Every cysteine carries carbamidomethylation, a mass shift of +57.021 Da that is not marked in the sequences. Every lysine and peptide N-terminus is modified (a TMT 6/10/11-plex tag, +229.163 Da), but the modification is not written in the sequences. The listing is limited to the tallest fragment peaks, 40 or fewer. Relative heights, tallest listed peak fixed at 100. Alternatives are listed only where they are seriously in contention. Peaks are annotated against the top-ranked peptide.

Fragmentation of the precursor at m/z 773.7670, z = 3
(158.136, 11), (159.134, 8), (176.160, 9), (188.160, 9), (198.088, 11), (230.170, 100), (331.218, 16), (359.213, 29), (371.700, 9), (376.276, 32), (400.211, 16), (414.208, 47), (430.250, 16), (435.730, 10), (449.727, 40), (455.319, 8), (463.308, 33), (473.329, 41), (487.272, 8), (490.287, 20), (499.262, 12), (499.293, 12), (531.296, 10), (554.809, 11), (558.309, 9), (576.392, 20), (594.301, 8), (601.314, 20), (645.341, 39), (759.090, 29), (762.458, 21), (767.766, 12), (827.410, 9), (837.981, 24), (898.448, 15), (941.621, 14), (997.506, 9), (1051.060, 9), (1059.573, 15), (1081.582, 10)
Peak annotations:
376.276 → y1 +K
473.329 → y2 +P
499.293 → y4^2 +E(+37.95)K
837.981 → y10^2
359.213 → b1 +E
430.250 → b2 +A
531.296 → b3 +T
645.341 → b4 +N
455.319 → y2-H2O
490.287 → y4-H2O^2
554.809 → y5-H2O^2
331.218 → a1
767.766 → parent-H2O^3
230.170 → whole tag
Potential peptides:
  EATNPPIIQEEKPK with a calcium ion in place of two protons (+37.947 Da) (unlocalised): probable

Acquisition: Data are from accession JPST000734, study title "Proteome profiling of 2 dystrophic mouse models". The specimen is from Mus musculus. The sample: strain: C57BL/6 background; material: tibialis anterior muscle; health: mixed: healthy and Duchenne muscular dystrophy models; time: 16 weeks of age; multiplexed genotypes: wild type, mdx, mdx52 (3 mice each); fraction: IEF fraction 66. Cleavage enzyme: trypsin. Spectra were acquired by HCD fragmentation; the instrument was Q Exactive.